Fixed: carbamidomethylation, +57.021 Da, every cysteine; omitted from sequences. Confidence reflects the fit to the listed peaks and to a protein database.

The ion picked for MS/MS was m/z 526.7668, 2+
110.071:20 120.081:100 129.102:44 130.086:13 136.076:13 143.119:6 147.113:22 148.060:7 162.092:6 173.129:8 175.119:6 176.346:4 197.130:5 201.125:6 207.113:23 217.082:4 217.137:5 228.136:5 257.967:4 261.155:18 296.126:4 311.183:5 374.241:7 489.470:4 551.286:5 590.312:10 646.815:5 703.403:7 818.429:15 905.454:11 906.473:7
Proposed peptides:
  FSDLSEINK [0.99]
Mods: none
Chemical formula: C46H73N11O17
Calculated monoisotopic mass: 1051.5186 Da
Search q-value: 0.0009
Observed mass: 1051.519 Da
Residues whose order the peaks leave open: S5-E6
Labelled peaks: F immonium 120.081; y1-H2O 129.102; y1-NH3 130.086; y1 147.113; int. LS-CO 173.129; int. LS 201.125; a2 207.113; int. SE 217.082; int. IN 228.136; y2 261.155; y3 374.241; y5 590.312; y6 703.403; y7 818.429; y8 905.454

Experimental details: Experimental condition: organism: Plasmodium falciparum. Protein cleavage by trypsin. Precursor fragmentation: HCD.